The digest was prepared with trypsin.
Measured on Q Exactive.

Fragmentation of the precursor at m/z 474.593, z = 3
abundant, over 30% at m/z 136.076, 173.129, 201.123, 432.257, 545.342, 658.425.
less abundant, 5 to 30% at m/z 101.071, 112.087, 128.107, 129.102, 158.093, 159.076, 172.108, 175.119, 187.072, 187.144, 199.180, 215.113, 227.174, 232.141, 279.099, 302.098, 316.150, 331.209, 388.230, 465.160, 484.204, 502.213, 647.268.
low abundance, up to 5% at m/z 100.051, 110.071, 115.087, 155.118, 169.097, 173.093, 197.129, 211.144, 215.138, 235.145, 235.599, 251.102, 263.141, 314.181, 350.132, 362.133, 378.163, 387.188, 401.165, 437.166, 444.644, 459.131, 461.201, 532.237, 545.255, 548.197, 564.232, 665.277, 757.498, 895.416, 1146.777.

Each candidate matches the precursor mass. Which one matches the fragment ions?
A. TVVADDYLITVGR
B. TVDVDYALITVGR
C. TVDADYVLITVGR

C. b and y ions matched: 7 for A, 8 for B and 12 for C.

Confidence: 99%
What each peak is: Imm-R-NH3 at 112.087 | Imm-Y at 136.076 | y1-NH3 at 158.093 | int. DA-CO at 159.076 | a2 at 173.129 | y1 at 175.119 | int. DA at 187.072 | int. IT-CO at 187.144 | int. IT-H2O at 197.129 | int. LI-CO at 199.180 | b2 at 201.123 | y2-NH3 at 215.113 | int. IT at 215.138 | int. LI at 227.174 | y2 at 232.141 | int. YV-CO at 235.145 | int. DY-CO at 251.102 | int. YV at 263.141 | int. DY at 279.099 | int. DAD at 302.098 | y3-NH3 at 314.181 | b3 at 316.150 | y3 at 331.209 | int. DYV at 378.163 | b4 at 387.188 | int. VDAD at 401.165 | y4 at 432.257 | int. DADY at 465.160 | b5-H2O at 484.204 | b5 at 502.213 | y5 at 545.342 | b6-H2O at 647.268 | y6 at 658.425 | b6 at 665.277 | y7 at 757.498